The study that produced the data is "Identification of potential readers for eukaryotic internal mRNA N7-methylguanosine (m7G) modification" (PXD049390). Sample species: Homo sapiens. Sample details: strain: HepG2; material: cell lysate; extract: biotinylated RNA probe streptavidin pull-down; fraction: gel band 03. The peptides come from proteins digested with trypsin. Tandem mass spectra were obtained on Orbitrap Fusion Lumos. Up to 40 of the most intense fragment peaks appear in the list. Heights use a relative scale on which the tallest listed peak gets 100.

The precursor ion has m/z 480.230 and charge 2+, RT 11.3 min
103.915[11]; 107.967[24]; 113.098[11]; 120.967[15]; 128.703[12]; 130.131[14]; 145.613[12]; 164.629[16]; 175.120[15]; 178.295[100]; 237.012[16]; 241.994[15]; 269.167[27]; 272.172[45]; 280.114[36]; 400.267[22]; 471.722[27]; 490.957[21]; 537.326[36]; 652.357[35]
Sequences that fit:
1) C(+57.02)FDHKPR (99%)
PTMs: carbamidomethylation on C1
Molecular formula: C41H62N14O11S
Matched intensity: 48%
Cleavages seen: 5 of 6
Protein match: Zinc finger CCCH domain-containing protein 7A (ZC3H7A, Q8IWR0)
Species: Homo sapiens
Neutral mass: 958.445 Da
Matched peaks: y1 175.120, y4 2+ 269.167, y2 272.172, a2 280.114, y3 400.267, precursor-NH3 2+ 471.722, y4 537.326, y5 652.357